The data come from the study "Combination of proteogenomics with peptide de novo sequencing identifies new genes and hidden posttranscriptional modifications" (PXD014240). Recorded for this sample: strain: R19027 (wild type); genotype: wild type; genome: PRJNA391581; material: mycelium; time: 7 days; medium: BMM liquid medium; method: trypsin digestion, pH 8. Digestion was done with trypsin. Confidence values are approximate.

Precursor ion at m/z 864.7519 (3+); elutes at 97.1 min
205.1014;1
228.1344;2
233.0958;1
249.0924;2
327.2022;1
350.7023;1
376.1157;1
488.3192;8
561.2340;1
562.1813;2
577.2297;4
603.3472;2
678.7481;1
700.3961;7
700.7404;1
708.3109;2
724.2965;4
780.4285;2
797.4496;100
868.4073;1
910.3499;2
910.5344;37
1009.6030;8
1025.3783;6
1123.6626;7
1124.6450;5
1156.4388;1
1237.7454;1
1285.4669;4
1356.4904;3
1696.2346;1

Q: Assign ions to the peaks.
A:
488.3192,y4
603.3472,y5 +D
700.3961,y6 +P
350.7023,y6++
797.4496,y7 +P
910.5344,y8 +L
1009.6030,y9 +V
1123.6626,y10 +N
249.0924,b2 +TM(ox)
577.2297,b5 +EQA
724.2965,b6 +F
910.3499,b8 +AD
1025.3783,b9 +D
1156.4388,b10 +M
1285.4669,b11 +E
1356.4904,b12 +A
780.4285,y7-NH3
228.1344,internal LN
327.2022,internal LNV
376.1157,internal DME

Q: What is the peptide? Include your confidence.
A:
* TM(ox)EQAFADDMEALNVLPPDVITR | probable

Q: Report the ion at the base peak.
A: You are looking at y7 at m/z 797.4496, which corresponds to the last 7 residues (PPDVITR), charge 1+.

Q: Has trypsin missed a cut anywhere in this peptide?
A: No, none.

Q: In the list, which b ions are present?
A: b2, b5, b6, b8, b9, b10, b11 and b12.

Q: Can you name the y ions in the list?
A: y4, y5, y6, y7, y8, y9 and y10.